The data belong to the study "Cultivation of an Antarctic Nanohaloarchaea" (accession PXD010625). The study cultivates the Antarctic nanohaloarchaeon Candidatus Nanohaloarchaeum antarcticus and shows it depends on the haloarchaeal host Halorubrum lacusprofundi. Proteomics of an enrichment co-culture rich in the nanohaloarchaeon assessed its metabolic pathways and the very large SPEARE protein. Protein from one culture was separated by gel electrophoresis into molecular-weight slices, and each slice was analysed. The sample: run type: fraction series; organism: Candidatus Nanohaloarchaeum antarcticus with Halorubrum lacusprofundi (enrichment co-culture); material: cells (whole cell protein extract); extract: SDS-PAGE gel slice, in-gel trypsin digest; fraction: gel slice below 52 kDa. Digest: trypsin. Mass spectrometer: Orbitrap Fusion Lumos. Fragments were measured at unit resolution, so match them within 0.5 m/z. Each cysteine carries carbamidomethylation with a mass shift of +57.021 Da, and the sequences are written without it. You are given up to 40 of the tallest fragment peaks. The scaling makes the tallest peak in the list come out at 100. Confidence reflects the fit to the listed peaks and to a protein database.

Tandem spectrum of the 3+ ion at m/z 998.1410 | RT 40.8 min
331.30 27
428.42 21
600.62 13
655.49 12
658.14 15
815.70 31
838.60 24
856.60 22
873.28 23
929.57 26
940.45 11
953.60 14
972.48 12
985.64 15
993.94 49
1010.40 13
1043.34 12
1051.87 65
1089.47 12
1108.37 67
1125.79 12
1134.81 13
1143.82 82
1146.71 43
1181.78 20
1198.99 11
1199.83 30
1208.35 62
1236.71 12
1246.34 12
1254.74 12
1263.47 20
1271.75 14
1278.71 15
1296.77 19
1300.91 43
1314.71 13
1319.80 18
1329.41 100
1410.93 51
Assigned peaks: 331.30 y2+ +RR, 856.60 y7+, 1199.83 y10+ +EVD, 600.62 y10++, 1314.71 y11+ +D, 658.14 y11++, 815.70 y14++ +EAD, 873.28 y15++ +D, 929.57 y16++ +L, 993.94 y17++ +E, 1051.87 y18++ +D, 1108.37 y19++ +L, 1143.82 y20++ +A, 1208.35 y21++ +E, 1300.91 y23++ +GQ, 1329.41 y24++ +G, 1410.93 y25++ +Y, 655.49 y5-NH3+, 838.60 y7-H2O+, 1181.78 y10-H2O+, 1296.77 y11-H2O+, 1134.81 y20-H2O++
Sequence: TAYGGQEALDELDEADDEVDAILLDRR (0.99)
Molecular formula: C125H198N34O51; Calculated monoisotopic mass: 2991.3945 Da; Bonds covered: 15 of 26; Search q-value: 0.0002